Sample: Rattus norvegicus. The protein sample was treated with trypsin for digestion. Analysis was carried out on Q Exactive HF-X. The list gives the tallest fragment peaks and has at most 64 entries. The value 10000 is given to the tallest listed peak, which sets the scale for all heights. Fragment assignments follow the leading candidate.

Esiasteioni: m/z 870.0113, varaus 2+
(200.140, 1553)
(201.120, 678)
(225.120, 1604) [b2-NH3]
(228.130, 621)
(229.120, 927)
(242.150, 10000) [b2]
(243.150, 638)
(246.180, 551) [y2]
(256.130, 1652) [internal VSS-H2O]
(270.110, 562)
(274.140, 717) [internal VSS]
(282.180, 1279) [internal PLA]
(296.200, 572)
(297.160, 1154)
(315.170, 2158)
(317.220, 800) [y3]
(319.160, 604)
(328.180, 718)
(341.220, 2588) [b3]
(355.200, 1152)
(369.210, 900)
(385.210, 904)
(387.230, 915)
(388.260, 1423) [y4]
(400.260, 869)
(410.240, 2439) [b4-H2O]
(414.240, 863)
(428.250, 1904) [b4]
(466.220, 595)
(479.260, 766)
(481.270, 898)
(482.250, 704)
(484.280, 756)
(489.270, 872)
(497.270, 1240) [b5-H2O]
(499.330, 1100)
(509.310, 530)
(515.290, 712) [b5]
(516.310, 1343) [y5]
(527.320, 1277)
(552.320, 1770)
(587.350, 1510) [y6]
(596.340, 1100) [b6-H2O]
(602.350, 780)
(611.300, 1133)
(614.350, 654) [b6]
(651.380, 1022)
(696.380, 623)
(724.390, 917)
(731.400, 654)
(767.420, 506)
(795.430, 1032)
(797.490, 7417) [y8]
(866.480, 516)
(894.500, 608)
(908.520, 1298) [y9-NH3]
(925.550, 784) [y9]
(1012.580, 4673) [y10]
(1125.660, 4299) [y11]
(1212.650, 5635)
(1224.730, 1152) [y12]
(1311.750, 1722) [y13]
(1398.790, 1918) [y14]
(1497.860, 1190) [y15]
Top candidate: LQVSSVLSQPLAQAAVK
P(correct): 0.99
Formula: C77H135N21O24
Monoisotopic mass: 1737.9989 Da
Intensity explained: 59%
Backbone bonds with an ion: 13 of 16
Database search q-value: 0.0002
Protein match: Dolichyl-diphosphooligosaccharide--protein glycosyltransferase subunit 2 (Rpn2, P25235)
Protein positions: 290-306
Neutral mass: 1738.008 Da
Order taken from the database: L1-Q2, P10-L11, V16-K17